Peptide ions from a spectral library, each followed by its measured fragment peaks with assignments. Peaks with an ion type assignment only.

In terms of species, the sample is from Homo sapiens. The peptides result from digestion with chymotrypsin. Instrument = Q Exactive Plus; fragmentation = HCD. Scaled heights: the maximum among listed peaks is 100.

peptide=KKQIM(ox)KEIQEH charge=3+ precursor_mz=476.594
(110.072 | 54) (immonium H)
(129.103 | 98) (b2++)
(156.077 | 100) (y1)
(240.171 | 7) (b2-NH3)
(267.109 | 16) (y2-H2O)
(285.120 | 16) (y2)
(395.170 | 8) (y3-H2O)
(396.152 | 10) (y3-NH3)
(413.179 | 9) (y3)
(451.761 | 9) (b7++)
(455.262 | 59) (precursor-CH4SO+++)
(470.592 | 9) (precursor-H2O+++)
(470.920 | 61) (precursor-NH3+++)
(526.262 | 22) (y4)
(554.293 | 7) (y9-CH4SO++)
(577.292 | 11) (y9-H2O++)
(577.782 | 17) (y9-NH3++)
(581.381 | 7) (b5-CH4SO)
(586.292 | 9) (y9++)
(618.344 | 25) (y10-CH4SO++)
(636.850 | 8) (b10++)
(650.341 | 28) (y10++)
(655.306 | 22) (y5)
(783.403 | 12) (y6)
Estimated confidence: near certain

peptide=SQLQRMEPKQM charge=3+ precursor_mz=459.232
(101.071 | 37) (immonium Q)
(104.053 | 20) (immonium M)
(150.058 | 26) (y1)
(199.071 | 23) (b2-NH3)
(216.098 | 100) (b2)
(260.106 | 59) (y2-H2O)
(261.089 | 46) (y2-NH3)
(278.116 | 35) (y2)
(354.214 | 21) (int PKQ)
(503.263 | 46) (y4)
(524.254 | 15) (y8++)
(572.290 | 19) (y9-NH3++)
(580.798 | 59) (y9++)
(636.311 | 11) (y10-NH3++)
Estimated confidence: near certain

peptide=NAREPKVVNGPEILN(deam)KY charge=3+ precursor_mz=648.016
(136.076 | 75) (immonium Y)
(182.081 | 68) (y1)
(310.176 | 53) (y2)
(389.222 | 34) (b7-H2O++)
(398.228 | 66) (b7++)
(447.762 | 30) (b8++)
(471.232 | 38) (b4)
(568.293 | 27) (int PEILN(deam))
(642.344 | 47) (precursor-NH3+++)
(646.342 | 38) (b12++)
(696.379 | 56) (b6)
(702.882 | 43) (b13++)
(816.937 | 100) (b15++)
(894.505 | 25) (b8)
(1048.530 | 42) (y9)
Estimated confidence: very likely

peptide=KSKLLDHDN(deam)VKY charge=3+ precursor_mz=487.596
(110.072 | 41) (immonium H)
(136.076 | 100) (immonium Y)
(182.081 | 94) (y1)
(216.133 | 16) (b2)
(310.175 | 26) (y2)
(409.246 | 15) (y3)
(469.254 | 14) (b8++)
(481.920 | 46) (precursor-NH3+++)
(518.260 | 29) (b9-NH3++)
(526.772 | 51) (b9++)
(576.307 | 28) (b10++)
(666.838 | 20) (y11++)
Estimated confidence: very likely